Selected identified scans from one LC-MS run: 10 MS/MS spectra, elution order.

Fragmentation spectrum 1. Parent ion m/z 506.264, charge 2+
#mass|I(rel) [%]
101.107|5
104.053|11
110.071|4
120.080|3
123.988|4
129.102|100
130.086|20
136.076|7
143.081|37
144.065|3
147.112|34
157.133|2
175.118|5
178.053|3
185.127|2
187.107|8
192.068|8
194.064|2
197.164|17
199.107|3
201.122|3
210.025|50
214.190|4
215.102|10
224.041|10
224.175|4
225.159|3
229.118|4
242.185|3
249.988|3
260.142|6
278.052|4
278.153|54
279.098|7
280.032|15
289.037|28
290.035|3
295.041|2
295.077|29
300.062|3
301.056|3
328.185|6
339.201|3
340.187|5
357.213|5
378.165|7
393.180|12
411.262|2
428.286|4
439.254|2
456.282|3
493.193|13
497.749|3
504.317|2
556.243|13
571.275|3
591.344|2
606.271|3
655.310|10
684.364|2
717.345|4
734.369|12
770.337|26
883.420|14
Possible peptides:
* KIDVYDMK [99%]
Ion assignments:
101.107	a(1)
104.053	imm M
129.102	y(1)-H2O
130.086	y(1)-NH3
136.076	imm Y
147.112	y(1)
214.190	a(2)
224.175	b(2)-H2O
225.159	b(2)-NH3
242.185	b(2)
260.142	y(2)-H2O
278.153	y(2)
328.185	internal-IDV
339.201	b(3)-H2O
340.187	b(3)-NH3
357.213	b(3)
378.165	internal-DVY
393.180	y(3)
428.286	a(4)
439.254	b(4)-NH3
456.282	b(4)
493.193	internal-DVYD
497.749	precursor-NH3(2+)
556.243	y(4)
655.310	y(5)
717.345	b(6)-NH3
734.369	b(6)
770.337	y(6)
883.420	y(7)

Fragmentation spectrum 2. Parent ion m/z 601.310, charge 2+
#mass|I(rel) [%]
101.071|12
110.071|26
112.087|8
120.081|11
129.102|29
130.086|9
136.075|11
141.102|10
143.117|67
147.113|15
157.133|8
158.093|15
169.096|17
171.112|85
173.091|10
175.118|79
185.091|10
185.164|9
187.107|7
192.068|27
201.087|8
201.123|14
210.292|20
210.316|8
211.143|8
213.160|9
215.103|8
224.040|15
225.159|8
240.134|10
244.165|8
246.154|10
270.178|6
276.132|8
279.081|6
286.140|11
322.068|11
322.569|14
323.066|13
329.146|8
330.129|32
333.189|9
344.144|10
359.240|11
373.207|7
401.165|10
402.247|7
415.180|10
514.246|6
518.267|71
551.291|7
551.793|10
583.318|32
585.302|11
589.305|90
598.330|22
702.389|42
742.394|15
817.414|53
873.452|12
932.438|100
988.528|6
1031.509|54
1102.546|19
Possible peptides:
* VAVDDLAGQSAR [99%]
Ion assignments:
101.071	imm Q
112.087	imm R-NH3
143.117	a(2)
158.093	y(1)-NH3
171.112	b(2)
175.118	y(1)
187.107	internal-VD-CO
215.103	internal-VD
246.154	y(2)
270.178	b(3)
286.140	internal-AVD
330.129	internal-VDD
333.189	y(3)
344.144	internal-DDL
401.165	internal-AVDD
415.180	internal-DDLA
518.267	y(5)
589.305	y(6)
702.389	y(7)
817.414	y(8)
932.438	y(9)
1031.509	y(10)
1102.546	y(11)

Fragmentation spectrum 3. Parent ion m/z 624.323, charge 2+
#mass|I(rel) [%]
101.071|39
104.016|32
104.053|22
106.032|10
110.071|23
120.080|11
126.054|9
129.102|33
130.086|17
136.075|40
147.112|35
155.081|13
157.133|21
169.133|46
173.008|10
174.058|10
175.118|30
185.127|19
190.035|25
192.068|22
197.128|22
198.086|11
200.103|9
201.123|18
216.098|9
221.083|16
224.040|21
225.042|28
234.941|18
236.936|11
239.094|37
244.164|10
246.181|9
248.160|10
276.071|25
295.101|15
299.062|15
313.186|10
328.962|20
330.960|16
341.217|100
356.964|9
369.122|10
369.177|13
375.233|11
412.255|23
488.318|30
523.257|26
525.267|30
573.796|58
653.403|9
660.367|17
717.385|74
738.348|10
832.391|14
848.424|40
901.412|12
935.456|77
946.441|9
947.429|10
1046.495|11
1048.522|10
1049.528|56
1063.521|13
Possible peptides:
* LAQSMGGDITVR [99%]
Ion assignments:
101.071	imm Q
104.053	imm M
157.133	a(2)
175.118	y(1)
185.127	b(2)
313.186	b(3)
375.233	y(3)
488.318	y(4)
523.257	y(10)-H2O(2+)
660.367	y(6)
717.385	y(7)
848.424	y(8)
935.456	y(9)
1046.495	y(10)-NH3
1063.521	y(10)

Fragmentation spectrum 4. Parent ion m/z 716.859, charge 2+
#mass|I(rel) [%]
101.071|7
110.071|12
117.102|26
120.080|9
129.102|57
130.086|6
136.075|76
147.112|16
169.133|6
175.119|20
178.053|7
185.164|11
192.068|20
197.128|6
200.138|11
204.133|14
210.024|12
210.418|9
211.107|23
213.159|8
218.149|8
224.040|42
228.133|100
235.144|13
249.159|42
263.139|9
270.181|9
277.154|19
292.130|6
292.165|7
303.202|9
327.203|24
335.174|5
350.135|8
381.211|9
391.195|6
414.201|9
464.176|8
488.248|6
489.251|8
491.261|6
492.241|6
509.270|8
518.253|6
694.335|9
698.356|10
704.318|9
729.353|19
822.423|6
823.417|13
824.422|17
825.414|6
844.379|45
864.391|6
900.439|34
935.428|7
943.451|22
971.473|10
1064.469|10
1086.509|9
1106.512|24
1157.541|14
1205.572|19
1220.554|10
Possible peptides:
* VIGVEAEDSAC[+71.0371]LR [90%]
Ion assignments:
175.119	y(1)
185.164	a(2)
213.159	b(2)
270.181	b(3)
864.391	y(7)
900.439	b(9)
935.428	y(8)
971.473	b(10)
1064.469	y(9)
1220.554	y(11)

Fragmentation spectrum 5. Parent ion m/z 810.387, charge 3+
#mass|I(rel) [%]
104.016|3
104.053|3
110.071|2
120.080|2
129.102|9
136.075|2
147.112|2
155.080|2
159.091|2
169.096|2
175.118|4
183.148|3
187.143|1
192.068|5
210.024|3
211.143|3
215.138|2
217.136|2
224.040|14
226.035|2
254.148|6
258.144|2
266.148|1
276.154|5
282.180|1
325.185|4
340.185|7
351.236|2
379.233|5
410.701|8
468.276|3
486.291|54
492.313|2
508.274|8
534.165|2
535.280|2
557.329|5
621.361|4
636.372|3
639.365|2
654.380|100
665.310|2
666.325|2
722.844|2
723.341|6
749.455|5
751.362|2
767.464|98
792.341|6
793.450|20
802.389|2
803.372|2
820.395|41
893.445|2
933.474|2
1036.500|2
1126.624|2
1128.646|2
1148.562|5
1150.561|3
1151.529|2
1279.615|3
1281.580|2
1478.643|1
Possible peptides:
* MKDGTSTSQTLMGGTIPGMTTGTR [90%]
Ion assignments:
104.053	imm M
175.118	y(1)
410.701	y(8)(2+)
535.280	y(5)
666.325	y(6)
723.341	y(7)
802.389	y(8)-H2O
803.372	y(8)-NH3
820.395	y(8)
933.474	y(9)
1148.562	y(12)
1279.615	y(13)
1281.580	b(12)
1478.643	b(15)-H2O

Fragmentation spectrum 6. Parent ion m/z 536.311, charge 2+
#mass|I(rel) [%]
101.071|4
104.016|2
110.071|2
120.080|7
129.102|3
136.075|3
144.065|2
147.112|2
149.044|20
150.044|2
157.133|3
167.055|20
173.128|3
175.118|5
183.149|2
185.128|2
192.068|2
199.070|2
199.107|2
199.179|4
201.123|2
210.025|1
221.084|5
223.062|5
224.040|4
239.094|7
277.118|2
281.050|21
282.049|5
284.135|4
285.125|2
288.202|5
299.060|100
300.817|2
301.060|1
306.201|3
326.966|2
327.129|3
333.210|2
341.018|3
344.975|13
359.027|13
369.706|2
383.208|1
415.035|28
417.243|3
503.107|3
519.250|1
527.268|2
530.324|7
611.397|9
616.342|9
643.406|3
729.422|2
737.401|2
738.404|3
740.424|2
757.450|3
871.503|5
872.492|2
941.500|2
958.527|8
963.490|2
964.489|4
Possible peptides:
* ISNNLLELR [90%]
Ion assignments:
173.128	a(2)
175.118	y(1)
201.123	b(2)
288.202	y(2)
417.243	y(3)
530.324	y(4)
643.406	y(5)
740.424	y(6)-NH3
757.450	y(6)
871.503	y(7)
941.500	y(8)-NH3
958.527	y(8)

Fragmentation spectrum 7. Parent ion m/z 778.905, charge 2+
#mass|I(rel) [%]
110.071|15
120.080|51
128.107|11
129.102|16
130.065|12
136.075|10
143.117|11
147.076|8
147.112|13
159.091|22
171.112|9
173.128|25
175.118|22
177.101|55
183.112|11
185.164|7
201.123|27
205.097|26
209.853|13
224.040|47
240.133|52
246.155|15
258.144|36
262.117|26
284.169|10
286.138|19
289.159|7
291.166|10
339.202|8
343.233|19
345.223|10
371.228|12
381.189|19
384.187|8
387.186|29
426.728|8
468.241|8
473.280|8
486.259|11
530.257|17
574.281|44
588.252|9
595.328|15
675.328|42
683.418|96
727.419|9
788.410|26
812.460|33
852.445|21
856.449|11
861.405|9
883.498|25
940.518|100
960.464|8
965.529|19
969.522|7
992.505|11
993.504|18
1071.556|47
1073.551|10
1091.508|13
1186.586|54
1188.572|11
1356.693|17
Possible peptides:
* VTGLDMGAEPLQVAR [99%]
Ion assignments:
143.117	internal-GL-CO
171.112	internal-GL
173.128	a(2)
175.118	y(1)
183.112	b(2)-H2O
201.123	b(2)
240.133	b(3)-H2O
246.155	y(2)
258.144	b(3)
286.138	internal-GLD
339.202	internal-PLQ
343.233	a(4)
345.223	y(3)
371.228	b(4)
387.186	internal-TGLD
468.241	b(5)-H2O
473.280	y(4)
486.259	b(5)
683.418	y(6)
812.460	y(7)
883.498	y(8)
940.518	y(9)
1071.556	y(10)
1186.586	y(11)
1356.693	y(13)

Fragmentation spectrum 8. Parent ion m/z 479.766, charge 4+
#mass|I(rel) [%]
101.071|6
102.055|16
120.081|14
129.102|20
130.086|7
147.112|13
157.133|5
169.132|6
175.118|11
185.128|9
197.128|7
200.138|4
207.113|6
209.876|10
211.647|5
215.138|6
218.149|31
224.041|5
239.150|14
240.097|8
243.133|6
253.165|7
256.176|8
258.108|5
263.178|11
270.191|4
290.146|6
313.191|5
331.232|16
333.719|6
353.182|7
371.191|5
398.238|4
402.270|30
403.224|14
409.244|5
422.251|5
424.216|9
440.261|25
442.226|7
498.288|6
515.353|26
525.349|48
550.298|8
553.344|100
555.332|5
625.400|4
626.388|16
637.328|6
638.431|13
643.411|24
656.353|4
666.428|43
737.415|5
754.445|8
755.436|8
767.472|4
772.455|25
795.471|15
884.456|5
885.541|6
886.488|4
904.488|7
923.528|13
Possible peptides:
* LRPMTGLDKPVASFLDR [90%]
Ion assignments:
120.081	imm F
175.118	y(1)
253.165	b(2)-NH3
270.191	b(2)
290.146	y(2)
403.224	y(3)
498.288	b(4)
550.298	y(4)
637.328	y(5)
656.353	b(6)
884.456	b(8)
886.488	y(8)-H2O
904.488	y(8)
Looks chimeric with: VRPSILEQIAIAK [z=3] - y(1) 147.112, y(2) 218.149, b(2) 256.176, y(3) 331.232, y(4) 402.270, b(4) 440.261, y(5) 515.353, b(5) 553.344, y(6) 643.411, b(6) 666.428, y(7) 772.455, b(7) 795.471, y(8) 885.541, b(8) 923.528

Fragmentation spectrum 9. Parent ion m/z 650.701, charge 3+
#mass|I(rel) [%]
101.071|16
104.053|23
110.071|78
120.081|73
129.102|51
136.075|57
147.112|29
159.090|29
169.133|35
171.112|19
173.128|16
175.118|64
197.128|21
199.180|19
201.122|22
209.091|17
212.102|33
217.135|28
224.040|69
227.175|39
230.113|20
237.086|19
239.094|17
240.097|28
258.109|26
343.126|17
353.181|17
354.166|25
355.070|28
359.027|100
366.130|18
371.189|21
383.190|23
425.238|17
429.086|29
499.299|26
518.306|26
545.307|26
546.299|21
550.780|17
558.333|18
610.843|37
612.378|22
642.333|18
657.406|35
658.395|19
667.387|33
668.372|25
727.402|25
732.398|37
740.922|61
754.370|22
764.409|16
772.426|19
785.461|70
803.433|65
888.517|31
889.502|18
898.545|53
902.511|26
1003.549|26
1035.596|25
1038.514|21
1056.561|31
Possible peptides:
* QELVFIGQHLQQAAIVR [99%]
Ion assignments:
101.071	a(1)
110.071	imm H
120.081	imm F
175.118	y(1)
230.113	a(2)
240.097	b(2)-H2O
258.109	b(2)
353.181	b(3)-H2O
354.166	b(3)-NH3
371.189	b(3)
518.306	y(9)(2+)
610.843	y(11)(2+)
657.406	y(6)
667.387	y(12)(2+)
740.922	y(13)(2+)
785.461	y(7)
898.545	y(8)
902.511	y(16)-H2O(2+)
1035.596	y(9)

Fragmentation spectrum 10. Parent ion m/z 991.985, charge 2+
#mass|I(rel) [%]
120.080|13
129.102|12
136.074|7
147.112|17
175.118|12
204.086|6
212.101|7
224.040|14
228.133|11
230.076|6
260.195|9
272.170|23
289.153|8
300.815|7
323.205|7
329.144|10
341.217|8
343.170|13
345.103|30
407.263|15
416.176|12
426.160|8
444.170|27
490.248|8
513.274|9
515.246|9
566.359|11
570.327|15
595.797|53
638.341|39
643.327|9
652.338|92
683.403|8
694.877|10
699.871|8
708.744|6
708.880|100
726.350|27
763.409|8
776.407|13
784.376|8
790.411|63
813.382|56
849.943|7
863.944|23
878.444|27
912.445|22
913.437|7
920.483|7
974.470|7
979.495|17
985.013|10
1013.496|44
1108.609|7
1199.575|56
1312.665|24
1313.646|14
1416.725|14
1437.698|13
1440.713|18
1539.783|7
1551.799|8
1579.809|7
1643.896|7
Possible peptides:
* DDGGVVQLWTVSPNGGEPR [99%]
Ion assignments:
175.118	y(1)
230.076	internal-DGG
272.170	y(2)
329.144	internal-DGGV
341.217	internal-VQL
345.103	b(4)
416.176	a(5)
426.160	b(5)-H2O
444.170	b(5)
726.350	y(7)
784.376	b(8)
813.382	y(8)
912.445	y(9)
1013.496	y(10)
1199.575	y(11)
1312.665	y(12)
1440.713	y(13)
1539.783	y(14)

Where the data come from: The sample was digested using trypsin. For these measurements the instrument was Q Exactive HF.